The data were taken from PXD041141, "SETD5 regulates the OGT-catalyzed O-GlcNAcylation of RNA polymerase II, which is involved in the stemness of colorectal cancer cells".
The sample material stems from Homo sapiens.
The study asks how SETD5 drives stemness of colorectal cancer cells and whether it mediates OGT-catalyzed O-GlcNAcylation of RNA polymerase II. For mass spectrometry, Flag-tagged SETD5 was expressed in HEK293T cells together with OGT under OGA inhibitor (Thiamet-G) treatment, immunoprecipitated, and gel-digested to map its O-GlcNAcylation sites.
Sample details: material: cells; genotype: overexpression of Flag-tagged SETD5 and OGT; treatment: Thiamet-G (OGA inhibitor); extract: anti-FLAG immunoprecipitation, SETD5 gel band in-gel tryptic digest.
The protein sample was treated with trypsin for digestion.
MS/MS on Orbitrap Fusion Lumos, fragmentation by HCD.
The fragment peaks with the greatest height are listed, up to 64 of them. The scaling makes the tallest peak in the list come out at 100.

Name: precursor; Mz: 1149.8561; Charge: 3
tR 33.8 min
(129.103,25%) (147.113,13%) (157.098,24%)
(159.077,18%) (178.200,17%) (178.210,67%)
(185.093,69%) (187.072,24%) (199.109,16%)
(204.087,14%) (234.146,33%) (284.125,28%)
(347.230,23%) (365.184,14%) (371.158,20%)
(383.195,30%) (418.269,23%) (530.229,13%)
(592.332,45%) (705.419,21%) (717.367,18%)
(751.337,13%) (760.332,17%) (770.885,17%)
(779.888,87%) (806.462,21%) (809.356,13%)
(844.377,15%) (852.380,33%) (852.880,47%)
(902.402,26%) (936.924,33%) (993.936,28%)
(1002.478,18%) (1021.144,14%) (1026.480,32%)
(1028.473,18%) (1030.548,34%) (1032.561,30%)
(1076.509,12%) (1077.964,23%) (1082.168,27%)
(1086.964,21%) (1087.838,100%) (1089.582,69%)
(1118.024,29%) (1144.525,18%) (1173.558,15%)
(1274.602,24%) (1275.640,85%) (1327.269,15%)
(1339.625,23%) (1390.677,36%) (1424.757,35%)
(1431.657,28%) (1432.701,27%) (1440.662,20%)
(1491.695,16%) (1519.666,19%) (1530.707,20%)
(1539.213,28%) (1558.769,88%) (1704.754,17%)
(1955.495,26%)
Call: GEPSPTW[Oxidation]ESNITEKDSDPADGEGPETLSSALSK
Certainty: more likely than not
Could also be: GEPSP[Oxidation]TWESNITEKDSDPADGEGPETLSSALSK [less likely]
The doubt is over which residue is modified.
Annotation for the first candidate: 129.103 y1-H2O, 147.113 y1, 157.098 internal PS-CO, 159.077 a2, 185.093 internal PS, 187.072 b2, 199.109 internal PT, 234.146 y2, 284.125 b3, 347.230 y3, 371.158 b4, 383.195 internal PSPT, 418.269 y4, 530.229 internal PTW[Oxidation]E, 592.332 y6, 705.419 y7, 770.885 y16-H2O 2+, 779.888 y16 2+, 806.462 y8, 844.377 b15 2+, 993.936 b18 2+, 1002.478 y20 2+, 1032.561 y10, 1077.964 b20-H2O 2+, 1086.964 b20 2+, 1087.838 y31 3+, 1089.582 y11, 1274.602 y25 2+, 1275.640 y13, 1390.677 y14, 1431.657 y27-NH3 2+, 1530.707 y29-NH3 2+, 1539.213 y29 2+, 1558.769 y16